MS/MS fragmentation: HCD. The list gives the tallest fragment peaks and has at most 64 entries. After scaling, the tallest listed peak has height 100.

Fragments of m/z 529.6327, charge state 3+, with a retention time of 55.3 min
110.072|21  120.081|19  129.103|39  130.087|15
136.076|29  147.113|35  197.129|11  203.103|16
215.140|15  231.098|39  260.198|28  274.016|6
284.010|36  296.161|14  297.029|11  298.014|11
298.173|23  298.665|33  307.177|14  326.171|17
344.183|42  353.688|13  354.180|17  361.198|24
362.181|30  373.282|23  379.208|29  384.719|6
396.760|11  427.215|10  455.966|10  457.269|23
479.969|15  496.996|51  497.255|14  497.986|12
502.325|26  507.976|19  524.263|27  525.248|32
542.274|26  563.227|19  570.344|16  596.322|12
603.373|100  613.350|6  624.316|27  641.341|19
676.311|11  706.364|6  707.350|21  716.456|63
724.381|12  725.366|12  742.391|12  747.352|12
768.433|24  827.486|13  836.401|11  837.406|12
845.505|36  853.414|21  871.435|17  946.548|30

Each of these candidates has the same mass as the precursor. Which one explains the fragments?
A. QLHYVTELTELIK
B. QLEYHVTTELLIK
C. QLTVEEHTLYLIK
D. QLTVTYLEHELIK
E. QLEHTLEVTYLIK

QLHYVTELTELIK, labeled A. Matches among the b and y ions: 13 for A, 5 for B, 4 for C, 7 for D and 3 for E.

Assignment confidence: near certain, 99%
Peak labels: 147.113 y(1), 260.198 y(2), 373.282 y(3), 502.325 y(4), 603.373 y(5), 716.456 y(6), 845.505 y(7), 946.548 y(8), 379.208 b(3), 542.274 b(4), 641.341 b(5), 742.391 b(6), 871.435 b(7), 129.103 y(1)-H2O, 130.087 y(1)-NH3, 827.486 y(7)-H2O, 361.198 b(3)-H2O, 362.181 b(3)-NH3, 524.263 b(4)-H2O, 525.248 b(4)-NH3, 624.316 b(5)-NH3, 724.381 b(6)-H2O, 725.366 b(6)-NH3, 427.215 b(7)-H2O^2, 613.350 a(5), 197.129 internal LT-H2O, 203.103 internal TE-CO, 215.140 internal LT, 231.098 internal TE, 326.171 internal TEL-H2O, 344.183 internal TEL, 457.269 internal LTEL, 110.072 immonium H, 136.076 immonium Y